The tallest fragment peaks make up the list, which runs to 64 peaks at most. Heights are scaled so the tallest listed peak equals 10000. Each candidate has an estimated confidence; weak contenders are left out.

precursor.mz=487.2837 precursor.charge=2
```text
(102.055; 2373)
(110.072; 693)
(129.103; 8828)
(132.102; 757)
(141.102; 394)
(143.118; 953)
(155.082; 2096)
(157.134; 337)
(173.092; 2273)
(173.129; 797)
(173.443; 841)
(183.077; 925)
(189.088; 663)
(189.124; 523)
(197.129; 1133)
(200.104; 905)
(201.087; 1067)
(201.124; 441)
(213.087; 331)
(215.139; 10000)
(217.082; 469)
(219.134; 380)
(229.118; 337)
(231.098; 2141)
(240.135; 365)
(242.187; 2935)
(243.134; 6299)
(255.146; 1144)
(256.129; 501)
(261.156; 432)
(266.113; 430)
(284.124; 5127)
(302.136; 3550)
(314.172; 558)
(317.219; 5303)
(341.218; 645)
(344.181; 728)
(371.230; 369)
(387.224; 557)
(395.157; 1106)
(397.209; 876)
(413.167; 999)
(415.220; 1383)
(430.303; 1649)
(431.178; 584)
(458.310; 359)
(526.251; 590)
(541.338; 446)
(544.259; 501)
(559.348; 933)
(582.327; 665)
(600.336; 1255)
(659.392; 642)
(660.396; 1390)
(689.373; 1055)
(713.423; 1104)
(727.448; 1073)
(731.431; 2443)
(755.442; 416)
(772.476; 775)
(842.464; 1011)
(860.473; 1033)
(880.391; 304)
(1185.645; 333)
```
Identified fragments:
102.06 → imm. E
132.10 → y1
155.08 → internal-AT-18
173.09 → internal-AT
183.08 → internal-EA-18
189.12 → y2
201.09 → internal-EA
213.09 → internal-TE-18
215.14 → a2
231.10 → internal-TE
242.19 → internal-LK
243.13 → b2
284.12 → internal-EAT-18
302.14 → internal-EAT
314.17 → b3
317.22 → y3
344.18 → internal-TEL
371.23 → internal-ELK
387.22 → a4
397.21 → b4-18
415.22 → b4
430.30 → y4
431.18 → internal-EATE
526.25 → b5-18
541.34 → y5-18
544.26 → b5
559.35 → y5
660.40 → y6
713.42 → y7-18
731.43 → y7
842.46 → b8
860.47 → y8
Peptide candidates:
* LEATELKGI: 99%
Modified residues: none
Monoisotopic mass: 972.5492 Da
Error: +3.8 ppm
Matched intensity: 68%
Protein: Spectrin alpha chain, non-erythrocytic 1 (SPTAN1, Q13813)
Residues: 664-672
Organism: Homo sapiens
Order taken from the database: none

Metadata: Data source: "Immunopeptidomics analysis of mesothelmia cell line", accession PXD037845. The biological material was derived from Homo sapiens. Take into account that no protease digestion was applied to these peptides. The peptides were measured on Orbitrap Fusion.